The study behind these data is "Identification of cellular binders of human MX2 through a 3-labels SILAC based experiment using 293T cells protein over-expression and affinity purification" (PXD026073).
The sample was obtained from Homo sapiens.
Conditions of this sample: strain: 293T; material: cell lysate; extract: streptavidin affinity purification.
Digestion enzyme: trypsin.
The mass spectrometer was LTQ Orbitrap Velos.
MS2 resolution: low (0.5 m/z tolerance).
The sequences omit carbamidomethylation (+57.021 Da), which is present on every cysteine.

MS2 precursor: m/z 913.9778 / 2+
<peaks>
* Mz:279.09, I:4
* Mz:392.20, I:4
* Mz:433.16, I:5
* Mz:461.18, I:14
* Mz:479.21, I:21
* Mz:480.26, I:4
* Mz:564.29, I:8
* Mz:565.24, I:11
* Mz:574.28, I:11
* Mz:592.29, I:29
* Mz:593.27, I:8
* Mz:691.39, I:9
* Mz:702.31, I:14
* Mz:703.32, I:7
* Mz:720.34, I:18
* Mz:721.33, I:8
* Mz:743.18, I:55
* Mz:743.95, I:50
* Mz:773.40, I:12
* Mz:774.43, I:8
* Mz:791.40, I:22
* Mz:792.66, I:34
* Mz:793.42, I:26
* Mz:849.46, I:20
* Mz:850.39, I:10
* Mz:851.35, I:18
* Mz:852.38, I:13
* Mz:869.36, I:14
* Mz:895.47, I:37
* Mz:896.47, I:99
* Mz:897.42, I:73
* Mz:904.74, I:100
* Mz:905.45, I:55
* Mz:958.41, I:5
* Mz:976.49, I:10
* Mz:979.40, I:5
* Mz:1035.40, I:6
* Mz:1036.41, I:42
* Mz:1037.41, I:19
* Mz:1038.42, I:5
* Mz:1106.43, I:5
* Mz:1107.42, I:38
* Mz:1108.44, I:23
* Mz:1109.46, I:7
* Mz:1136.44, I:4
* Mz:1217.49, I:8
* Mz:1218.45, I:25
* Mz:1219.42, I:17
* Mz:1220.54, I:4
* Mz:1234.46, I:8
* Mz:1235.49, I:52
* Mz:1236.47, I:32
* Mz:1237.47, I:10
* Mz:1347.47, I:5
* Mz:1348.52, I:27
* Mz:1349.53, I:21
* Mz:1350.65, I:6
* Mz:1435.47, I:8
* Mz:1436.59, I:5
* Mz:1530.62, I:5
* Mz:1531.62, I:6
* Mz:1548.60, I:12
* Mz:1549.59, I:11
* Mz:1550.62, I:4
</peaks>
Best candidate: EIVHIQAGQCGNQIGAK[Label:2H(4)]
Match confidence: 50%
Runners-up: EIVHLQAGQCGNQIGAK[Label:2H(4)] (confidence 50%)
Precursor neutral mass: 1825.941 Da
Assignments (top candidate): 279.09 y3, 392.20 y4, 461.18 b4-H2O, 479.21 b4, 480.26 b4+i, 564.29 a5, 574.28 b5-H2O, 592.29 b5, 593.27 b5+i, 691.39 y7, 702.31 b6-H2O, 720.34 b6, 721.33 b6+i, 743.18 y14²⁺, 773.40 b7-H2O, 791.40 b7, 792.66 y15²⁺, 849.46 y16²⁺, 851.35 y8, 904.74 precursor-H2O²⁺, 958.41 b9-H2O, 976.49 b9, 979.40 y9, 1036.41 y10, 1037.41 y10+i, 1107.42 y11, 1108.44 y11+i, 1136.44 b10, 1217.49 y12-H2O, 1218.45 y12-NH3, 1219.42 y12-NH3+i, 1235.49 y12, 1236.47 y12+i, 1348.52 y13, 1349.53 y13+i, 1435.47 b13, 1436.59 b13+i, 1530.62 b14-H2O, 1531.62 b14-NH3, 1548.60 b14, 1549.59 b14+i